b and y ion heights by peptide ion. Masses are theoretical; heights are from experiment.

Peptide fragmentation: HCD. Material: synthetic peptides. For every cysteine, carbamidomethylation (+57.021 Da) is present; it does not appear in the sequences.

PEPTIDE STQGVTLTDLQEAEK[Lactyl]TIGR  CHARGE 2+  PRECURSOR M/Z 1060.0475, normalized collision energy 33
175.119; 8 = y_1
189.087; 4 = b_2
232.140; 22 = y_2
317.146; 5 = b_3
345.224; 11 = y_3
374.167; 36 = b_4
446.272; 18 = y_4
473.235; 8 = b_5
552.288; 2 = y_9^2
574.283; 7 = b_6
646.388; 23 = y_5
687.367; 3 = b_7
775.431; 15 = y_6
846.468; 30 = y_7
903.442; 2 = b_9
975.511; 33 = y_8
1103.569; 39 = y_9
1216.653; 53 = y_10
1331.680; 57 = y_11
1432.728; 100 = y_12
1545.812; 45 = y_13
1646.859; 97 = y_14
1745.928; 10 = y_15
1802.949; 14 = y_16

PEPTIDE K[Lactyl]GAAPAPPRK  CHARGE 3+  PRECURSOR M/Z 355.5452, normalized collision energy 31
147.113; 97 = y_1
200.637; 2 = y_3^2
249.140; 9 = b_5^2
249.163; 37 = y_4^2
258.145; 26 = b_2
303.214; 6 = y_2
329.182; 30 = b_3
333.208; 19 = y_6^2
368.727; 6 = y_7^2
400.219; 100 = b_4
400.267; 35 = y_3
404.245; 1 = y_8^2
497.272; 16 = b_5
497.319; 70 = y_4
568.309; 13 = b_6
568.357; 10 = y_5
665.409; 1 = y_6

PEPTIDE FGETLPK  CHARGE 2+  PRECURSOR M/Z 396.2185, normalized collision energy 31
147.113; 15 = y_1
205.097; 29 = b_2
229.652; 1 = y_4^2
244.166; 100 = y_2
334.140; 5 = b_3
357.250; 9 = y_3
435.187; 2 = b_4
458.297; 14 = y_4
548.271; 3 = b_5
587.340; 21 = y_5
644.361; 100 = y_6

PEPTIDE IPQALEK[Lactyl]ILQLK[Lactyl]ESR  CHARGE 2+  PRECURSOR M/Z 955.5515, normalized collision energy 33
175.119; 11 = y_1
211.144; 17 = b_2
262.151; 24 = y_2
339.203; 18 = b_3
391.194; 22 = y_3
410.240; 69 = b_4
523.324; 16 = b_5
591.310; 30 = y_4
652.366; 13 = b_6
704.394; 34 = y_5
832.452; 51 = y_6
852.483; 32 = b_7
899.009; 32 = y_14^2
945.536; 100 = y_7
965.567; 18 = b_8
1058.620; 77 = y_8
1078.651; 4 = b_9
1206.709; 4 = b_10
1258.737; 74 = y_9
1319.793; 2 = b_11
1387.779; 89 = y_10
1500.863; 57 = y_11
1571.900; 60 = y_12
1699.959; 22 = y_13
1797.012; 4 = y_14

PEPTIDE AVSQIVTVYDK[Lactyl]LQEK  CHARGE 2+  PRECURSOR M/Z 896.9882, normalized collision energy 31
147.113; 21 = y_1
171.113; 89 = b_2
258.145; 29 = b_3
386.203; 76 = b_4
404.214; 32 = y_3
498.256; 5 = y_7^2
499.287; 40 = b_5
517.298; 38 = y_4
598.356; 6 = b_6
647.848; 2 = y_10^2
699.404; 9 = b_7
717.414; 32 = y_5
759.414; 1 = b_13^2
768.419; 3 = y_12^2
798.472; 1 = b_8
832.441; 37 = y_6
995.504; 77 = y_7
1076.562; 4 = b_10
1094.573; 31 = y_8
1195.620; 100 = y_9
1276.678; 5 = b_11
1294.689; 82 = y_10
1389.762; 5 = b_12
1407.773; 20 = y_11
1517.821; 1 = b_13
1535.832; 1 = y_12
1622.864; 2 = y_13

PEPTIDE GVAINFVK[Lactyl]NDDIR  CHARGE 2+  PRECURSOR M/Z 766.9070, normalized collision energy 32
157.097; 48 = b_2
175.119; 16 = y_1
228.134; 100 = b_3
288.203; 50 = y_2
341.218; 7 = b_4
403.230; 10 = y_3
416.712; 1 = y_6^2
455.261; 2 = b_5
466.246; 3 = y_7^2
518.257; 5 = y_4
539.780; 2 = y_8^2
596.801; 1 = y_9^2
602.330; 3 = b_6
632.300; 17 = y_5
653.344; 2 = y_10^2
832.416; 49 = y_6
901.514; 1 = b_8
931.484; 36 = y_7
1015.557; 1 = b_9
1078.553; 31 = y_8
1192.596; 58 = y_9
1305.680; 6 = y_10
1376.717; 3 = y_11

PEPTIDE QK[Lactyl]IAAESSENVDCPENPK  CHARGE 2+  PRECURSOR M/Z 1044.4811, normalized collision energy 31
147.113; 14 = y_1
244.166; 11 = y_2
329.182; 89 = b_2
358.208; 16 = y_3
442.266; 34 = b_3
513.303; 20 = b_4
584.304; 100 = y_5
713.383; 11 = b_6
752.833; 10 = b_13^2
958.430; 12 = y_8
1601.711; 7 = b_14

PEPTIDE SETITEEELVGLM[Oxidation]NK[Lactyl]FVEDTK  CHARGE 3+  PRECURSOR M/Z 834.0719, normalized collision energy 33
147.113; 34 = y_1
217.082; 100 = b_2
248.160; 82 = y_2
318.130; 64 = b_3
363.187; 37 = y_3
431.214; 4 = b_4
492.230; 57 = y_4
532.261; 6 = b_5
591.298; 46 = y_5
600.284; 6 = y_9^2
734.871; 4 = y_12^2
738.367; 69 = y_6
790.346; 6 = b_7
919.389; 13 = b_8
938.483; 19 = y_7
1032.473; 4 = b_9
1035.501; 9 = y_17^2
1052.526; 45 = y_8
1199.561; 27 = y_9
1312.645; 6 = y_10
1369.667; 32 = y_11
1468.735; 11 = y_12